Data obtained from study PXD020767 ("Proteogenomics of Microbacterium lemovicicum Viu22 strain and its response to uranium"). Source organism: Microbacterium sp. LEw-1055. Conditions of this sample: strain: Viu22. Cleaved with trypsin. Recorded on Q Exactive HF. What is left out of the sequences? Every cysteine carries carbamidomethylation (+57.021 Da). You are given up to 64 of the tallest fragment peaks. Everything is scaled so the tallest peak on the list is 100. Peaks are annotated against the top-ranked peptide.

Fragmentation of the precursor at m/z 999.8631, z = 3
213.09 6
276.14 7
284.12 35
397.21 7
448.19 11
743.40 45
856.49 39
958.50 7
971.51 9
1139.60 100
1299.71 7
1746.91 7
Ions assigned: y7 = 743.40 | y8 +L = 856.49 | y9 +D = 971.51 | y11 +PA = 1139.60 | b5 = 448.19 | b9 = 958.50 | int. PD = 213.09 | int. FGA = 276.14 | int. PAD = 284.12 | int. LPAD = 397.21
Top candidate: GDFGAIQIRPDFSLVELPADLPAATLDR
Conf.: 60%
Neutral mass: 2996.567 Da